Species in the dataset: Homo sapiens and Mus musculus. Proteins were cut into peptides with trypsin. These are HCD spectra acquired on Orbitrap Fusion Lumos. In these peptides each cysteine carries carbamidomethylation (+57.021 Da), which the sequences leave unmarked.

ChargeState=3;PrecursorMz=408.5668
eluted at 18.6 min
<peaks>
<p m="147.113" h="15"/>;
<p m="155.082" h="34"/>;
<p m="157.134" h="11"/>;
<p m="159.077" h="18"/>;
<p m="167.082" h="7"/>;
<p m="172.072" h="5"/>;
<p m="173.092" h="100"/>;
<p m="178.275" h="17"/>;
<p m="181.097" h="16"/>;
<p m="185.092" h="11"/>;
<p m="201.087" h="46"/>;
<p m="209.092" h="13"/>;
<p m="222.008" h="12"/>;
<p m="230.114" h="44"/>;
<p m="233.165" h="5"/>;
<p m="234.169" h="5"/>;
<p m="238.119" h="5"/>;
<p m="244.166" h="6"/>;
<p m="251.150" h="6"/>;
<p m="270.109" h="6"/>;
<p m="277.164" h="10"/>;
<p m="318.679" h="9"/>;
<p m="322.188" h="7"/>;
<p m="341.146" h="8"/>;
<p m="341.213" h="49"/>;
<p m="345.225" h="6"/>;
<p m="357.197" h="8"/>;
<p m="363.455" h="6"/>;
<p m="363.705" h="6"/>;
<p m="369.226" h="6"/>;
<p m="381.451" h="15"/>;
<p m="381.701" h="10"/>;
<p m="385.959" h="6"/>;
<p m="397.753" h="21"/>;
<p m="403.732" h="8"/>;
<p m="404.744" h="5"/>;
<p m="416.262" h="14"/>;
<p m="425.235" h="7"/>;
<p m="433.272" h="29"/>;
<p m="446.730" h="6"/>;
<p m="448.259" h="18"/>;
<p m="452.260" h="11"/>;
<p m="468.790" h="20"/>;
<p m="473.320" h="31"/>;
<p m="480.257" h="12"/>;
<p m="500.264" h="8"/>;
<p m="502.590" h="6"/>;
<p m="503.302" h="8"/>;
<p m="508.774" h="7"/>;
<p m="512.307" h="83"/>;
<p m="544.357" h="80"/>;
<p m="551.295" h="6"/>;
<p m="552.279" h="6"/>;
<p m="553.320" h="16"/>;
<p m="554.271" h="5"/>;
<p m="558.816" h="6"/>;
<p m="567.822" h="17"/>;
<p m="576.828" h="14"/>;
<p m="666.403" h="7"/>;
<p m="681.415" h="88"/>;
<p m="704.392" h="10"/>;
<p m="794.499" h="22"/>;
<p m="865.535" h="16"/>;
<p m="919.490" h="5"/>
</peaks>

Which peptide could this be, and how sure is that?
AESAALHAGLRK - very high

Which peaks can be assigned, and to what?
147.113	y1
159.077	internal-SA
173.092	a2
201.087	b2
230.114	internal-SAA
251.150	internal-LH
270.109	b3-18
322.188	internal-ALH
341.146	b4-18
341.213	y6(2+)
397.753	y7(2+)
433.272	y8(2+)
468.790	y9(2+)
473.320	y4
503.302	y10-18(2+)
512.307	y10(2+)
544.357	y5
567.822	y11-18(2+)
576.828	y11(2+)
681.415	y6
794.499	y7
865.535	y8